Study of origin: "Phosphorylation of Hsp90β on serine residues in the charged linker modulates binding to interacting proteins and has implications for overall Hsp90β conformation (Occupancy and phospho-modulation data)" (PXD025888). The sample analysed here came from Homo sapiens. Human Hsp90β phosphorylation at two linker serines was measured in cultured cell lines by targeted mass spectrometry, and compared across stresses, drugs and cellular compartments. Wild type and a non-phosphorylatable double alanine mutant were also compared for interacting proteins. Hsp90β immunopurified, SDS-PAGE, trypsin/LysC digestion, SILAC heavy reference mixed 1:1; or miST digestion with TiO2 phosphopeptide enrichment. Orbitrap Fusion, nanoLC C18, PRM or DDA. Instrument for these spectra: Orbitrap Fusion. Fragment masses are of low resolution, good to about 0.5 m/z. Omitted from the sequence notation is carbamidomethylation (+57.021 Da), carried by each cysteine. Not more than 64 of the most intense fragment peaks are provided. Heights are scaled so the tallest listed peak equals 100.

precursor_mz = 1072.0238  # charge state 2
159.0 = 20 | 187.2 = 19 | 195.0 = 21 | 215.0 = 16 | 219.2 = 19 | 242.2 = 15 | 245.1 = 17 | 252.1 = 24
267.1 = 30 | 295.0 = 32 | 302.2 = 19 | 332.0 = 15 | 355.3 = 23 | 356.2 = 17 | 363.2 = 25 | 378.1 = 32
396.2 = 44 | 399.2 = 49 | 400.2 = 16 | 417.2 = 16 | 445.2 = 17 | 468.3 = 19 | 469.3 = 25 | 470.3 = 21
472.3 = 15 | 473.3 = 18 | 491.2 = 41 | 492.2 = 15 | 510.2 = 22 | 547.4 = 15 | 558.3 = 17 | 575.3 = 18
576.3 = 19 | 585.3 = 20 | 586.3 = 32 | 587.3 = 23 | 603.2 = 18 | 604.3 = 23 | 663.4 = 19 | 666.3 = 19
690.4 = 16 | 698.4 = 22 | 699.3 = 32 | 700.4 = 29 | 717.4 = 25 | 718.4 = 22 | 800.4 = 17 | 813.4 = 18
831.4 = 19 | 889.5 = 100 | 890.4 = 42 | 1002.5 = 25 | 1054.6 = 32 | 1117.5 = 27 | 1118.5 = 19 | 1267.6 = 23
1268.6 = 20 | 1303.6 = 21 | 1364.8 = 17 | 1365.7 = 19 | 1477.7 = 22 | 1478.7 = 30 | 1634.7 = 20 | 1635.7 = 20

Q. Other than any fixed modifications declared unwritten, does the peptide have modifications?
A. Yes, record a heavy SILAC label on K13 and a heavy SILAC label on K17.

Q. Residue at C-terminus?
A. It is lysine (K).

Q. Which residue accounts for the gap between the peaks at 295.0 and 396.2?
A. A gap of 101.2 fits threonine (T), residue mass 101.0.

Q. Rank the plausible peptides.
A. YMTISDEWDIPEK[Label:13C(6)15N(2)]QPFK[Label:13C(6)15N(2)] - firm

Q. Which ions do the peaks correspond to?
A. [(159.0, "imm(W)"), (267.1, "a2+"), (295.0, "b2+"), (302.2, "y2+"), (378.1, "b3-H2O+"), (396.2, "b3+"), (399.2, "y3+"), (400.2, "y3+ M+1"), (491.2, "b4-H2O+"), (492.2, "b4-H2O+ M+1"), (510.2, "y4-NH3+"), (663.4, "y5+"), (889.5, "y7+"), (890.4, "y7+ M+1"), (1002.5, "y8+"), (1117.5, "y9+"), (1118.5, "y9+ M+1"), (1303.6, "y10+"), (1634.7, "y13+"), (1635.7, "y13+ M+1")]

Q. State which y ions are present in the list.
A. y2, y3, y5, y7, y8, y9, y10 and y13.

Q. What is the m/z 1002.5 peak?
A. m/z 1002.5, ion y8+, the last 8 residues (IPEKQPFK), charge 1+.

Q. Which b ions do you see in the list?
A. b2 and b3.